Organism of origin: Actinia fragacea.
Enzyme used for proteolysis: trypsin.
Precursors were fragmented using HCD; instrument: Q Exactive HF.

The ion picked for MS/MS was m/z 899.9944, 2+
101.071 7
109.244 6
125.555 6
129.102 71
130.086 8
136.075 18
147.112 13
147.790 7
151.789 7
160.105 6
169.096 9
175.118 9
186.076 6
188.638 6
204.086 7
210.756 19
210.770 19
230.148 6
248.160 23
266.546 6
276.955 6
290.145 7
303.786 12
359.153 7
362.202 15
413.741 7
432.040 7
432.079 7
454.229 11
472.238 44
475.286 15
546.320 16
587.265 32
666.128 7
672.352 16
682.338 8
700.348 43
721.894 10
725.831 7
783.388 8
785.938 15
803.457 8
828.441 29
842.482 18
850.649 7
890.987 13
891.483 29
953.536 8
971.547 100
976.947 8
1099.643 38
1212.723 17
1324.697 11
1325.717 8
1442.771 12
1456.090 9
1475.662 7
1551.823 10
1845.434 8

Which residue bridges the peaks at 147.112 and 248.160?
They sit 101.048 apart, and that matches threonine (T) (residue mass 101.048).

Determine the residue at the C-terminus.
Lysine (K).

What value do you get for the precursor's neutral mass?
The neutral mass is 1797.974 Da, from (m/z − 1.00728) × 2.

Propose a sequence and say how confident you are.
DLKDDIKPASGLALNTK (99%)

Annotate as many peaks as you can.
129.102 -> y1-H2O, 130.086 -> y1-NH3, 147.112 -> y1, 169.096 -> int PA, 230.148 -> y2-H2O, 248.160 -> y2, 359.153 -> int KDD, 362.202 -> y3, 454.229 -> b4-H2O, 472.238 -> b4, 475.286 -> y4, 546.320 -> y5, 587.265 -> b5, 672.352 -> a6, 682.338 -> b6-H2O, 700.348 -> b6, 721.894 -> y14²⁺, 785.938 -> y15²⁺, 803.457 -> y8, 828.441 -> b7, 842.482 -> y16²⁺, 890.987 -> p-H2O²⁺, 891.483 -> p-NH3²⁺, 953.536 -> y10-H2O, 971.547 -> y10, 1099.643 -> y11, 1212.723 -> y12, 1324.697 -> b13, 1442.771 -> y14, 1551.823 -> b15

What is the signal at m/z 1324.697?
Ion: b13. m/z: 1324.697. Corresponds to the first 13 residues (DLKDDIKPASGLA), charge 1+.

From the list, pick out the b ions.
b4, b5, b6, b7, b13 and b15.

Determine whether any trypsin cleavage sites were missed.
Yes, 1: after K3.